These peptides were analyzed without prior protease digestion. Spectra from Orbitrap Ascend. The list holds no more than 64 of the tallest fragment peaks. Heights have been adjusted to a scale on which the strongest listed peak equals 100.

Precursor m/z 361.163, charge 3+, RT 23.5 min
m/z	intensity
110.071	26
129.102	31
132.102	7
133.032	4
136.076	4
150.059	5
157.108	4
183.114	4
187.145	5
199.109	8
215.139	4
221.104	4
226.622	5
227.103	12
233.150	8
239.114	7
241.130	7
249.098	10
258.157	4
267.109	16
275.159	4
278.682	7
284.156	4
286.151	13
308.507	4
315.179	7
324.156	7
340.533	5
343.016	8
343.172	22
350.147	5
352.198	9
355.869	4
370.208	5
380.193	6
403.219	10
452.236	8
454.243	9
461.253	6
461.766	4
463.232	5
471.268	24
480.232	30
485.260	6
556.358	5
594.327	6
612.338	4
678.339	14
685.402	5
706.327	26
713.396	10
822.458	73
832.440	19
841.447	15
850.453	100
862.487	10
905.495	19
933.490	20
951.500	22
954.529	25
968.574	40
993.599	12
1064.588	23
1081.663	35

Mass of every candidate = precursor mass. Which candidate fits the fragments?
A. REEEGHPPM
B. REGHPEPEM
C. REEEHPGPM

B

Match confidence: 99%
Assignments: 150.059 (y1); 286.151 (b2); 343.172 (b3); 480.232 (b4); 706.327 (b6); 258.157 (a2); 315.179 (a3); 452.236 (a4); 110.071 (Imm-H)
Likely co-fragmented peptide: REGKLEHTL/3 at m/z 361.54, with 132.102 (y1); 233.150 (y2); 370.208 (y3); 471.268 (b4); 612.338 (y5); 713.396 (b6); 850.453 (b7); 951.500 (b8)